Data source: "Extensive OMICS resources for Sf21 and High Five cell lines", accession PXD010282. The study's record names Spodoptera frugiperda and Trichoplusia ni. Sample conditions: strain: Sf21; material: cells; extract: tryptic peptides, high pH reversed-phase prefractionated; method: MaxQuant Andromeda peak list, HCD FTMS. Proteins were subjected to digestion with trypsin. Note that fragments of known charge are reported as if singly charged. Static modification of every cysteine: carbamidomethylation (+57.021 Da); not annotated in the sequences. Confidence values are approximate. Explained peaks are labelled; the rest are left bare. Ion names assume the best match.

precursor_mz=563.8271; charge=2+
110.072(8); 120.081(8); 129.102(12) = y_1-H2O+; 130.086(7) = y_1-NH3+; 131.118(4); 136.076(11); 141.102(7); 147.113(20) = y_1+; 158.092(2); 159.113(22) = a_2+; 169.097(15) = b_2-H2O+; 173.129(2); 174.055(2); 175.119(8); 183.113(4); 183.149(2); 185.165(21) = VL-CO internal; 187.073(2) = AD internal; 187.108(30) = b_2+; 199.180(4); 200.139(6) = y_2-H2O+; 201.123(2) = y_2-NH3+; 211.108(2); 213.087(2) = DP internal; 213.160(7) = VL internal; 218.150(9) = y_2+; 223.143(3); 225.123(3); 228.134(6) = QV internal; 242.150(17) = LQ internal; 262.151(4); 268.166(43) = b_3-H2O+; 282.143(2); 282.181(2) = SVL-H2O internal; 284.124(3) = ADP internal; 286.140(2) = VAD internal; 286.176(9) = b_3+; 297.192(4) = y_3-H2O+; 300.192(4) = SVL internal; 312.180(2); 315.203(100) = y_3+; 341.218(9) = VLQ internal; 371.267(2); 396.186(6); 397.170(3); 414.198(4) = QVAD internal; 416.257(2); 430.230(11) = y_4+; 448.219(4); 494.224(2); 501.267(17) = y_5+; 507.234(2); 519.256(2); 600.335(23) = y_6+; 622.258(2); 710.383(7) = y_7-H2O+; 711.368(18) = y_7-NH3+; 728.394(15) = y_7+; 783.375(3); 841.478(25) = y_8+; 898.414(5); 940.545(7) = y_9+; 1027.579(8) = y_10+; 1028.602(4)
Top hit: VSVLQVADPAK, 99%
Monoisotopic mass: 1125.6394 Da
Share of listed intensity explained: 81%
Neutral mass: 1125.640 Da
Stretches of unproven order: none